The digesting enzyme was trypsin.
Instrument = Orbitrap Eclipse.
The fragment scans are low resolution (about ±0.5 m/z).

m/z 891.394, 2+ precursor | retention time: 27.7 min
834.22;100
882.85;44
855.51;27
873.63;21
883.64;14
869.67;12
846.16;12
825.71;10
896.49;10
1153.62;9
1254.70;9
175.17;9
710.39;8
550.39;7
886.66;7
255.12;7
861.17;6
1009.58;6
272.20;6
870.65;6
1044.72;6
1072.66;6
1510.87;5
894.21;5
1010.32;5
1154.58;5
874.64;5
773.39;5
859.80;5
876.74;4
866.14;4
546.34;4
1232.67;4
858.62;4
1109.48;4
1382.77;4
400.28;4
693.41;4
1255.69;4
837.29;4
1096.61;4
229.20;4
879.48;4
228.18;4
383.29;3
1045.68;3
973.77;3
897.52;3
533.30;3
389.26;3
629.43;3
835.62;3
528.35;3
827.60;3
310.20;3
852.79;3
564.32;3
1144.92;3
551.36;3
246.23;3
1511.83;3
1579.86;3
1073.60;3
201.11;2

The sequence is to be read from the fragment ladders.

The neutral mass of the precursor (m/z 891.394, 2+) is 1780.773 Da.

The y ions, taken from the C-terminus, build up from water plus a proton (19.018):
y1 175.17: +156.15 = R
y2 246.23: +71.06 = A
y ion 550.39: +304.16 = residues not identified by this step
y ion 710.39: +160.00 = C(+57.02)
y ion 896.49: +186.10 = W
y ion 1009.58: +113.09 = L/I
y ion 1096.61: +87.03 = S
y ion 1153.62: +57.01 = G
y ion 1254.70: +101.08 = T
y ion 1382.77: +128.07 = K/Q
y ion 1510.87: +128.10 = K/Q
Remainder from the last y ion to MH+: 270.91 = a gap consistent with D + R

b ions: N-terminus first, starting mass one proton (1.007):
b2 272.20: +271.19 = a gap consistent with D + R
b3 400.28: +128.08 = K/Q
b4 528.35: +128.07 = K/Q
b5 629.43: +101.08 = T
b7 773.39: +143.96 = a gap consistent with G + S
b8 886.66: +113.27 = L/I
b9 1072.66: +186.00 = W
b10 1232.67: +160.01 = C(+57.02)

What the steps support is [271.19](K/Q)(K/Q)TGSLWC[Carbamidomethyl][304.16]AR; they leave the rest open. Any L could be I.

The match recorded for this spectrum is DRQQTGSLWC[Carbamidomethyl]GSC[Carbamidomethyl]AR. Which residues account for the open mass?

271.19 Da is DR, whose residues add up to 271.128.
304.16 Da is GSC[Carbamidomethyl], whose residues add up to 304.084.
The whole peptide comes to 1780.773 Da, against 1780.773 measured.

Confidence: very high
Fragment annotation:
175.17 y1
246.23 y2
550.39 y5
710.39 y6
896.49 y7
1009.58 y8
1096.61 y9
1153.62 y10
1254.70 y11
1382.77 y12
1510.87 y13
834.22 y14++
272.20 b2
400.28 b3
528.35 b4
629.43 b5
773.39 b7
886.66 b8
1072.66 b9
1232.67 b10
228.18 y2-H2O
229.20 y2-NH3
389.26 y3-NH3
533.30 y5-NH3
693.41 y6-NH3
879.48 y7-NH3
383.29 b3-NH3
869.67 b8-NH3
858.62 a8
1044.72 a9
1579.86 a14
882.85 parent-H2O++
551.36 y5 isotope
870.65 b8-NH3 isotope
897.52 y7 isotope
1073.60 b9 isotope
1154.58 y10 isotope
1255.69 y11 isotope
1511.83 y13 isotope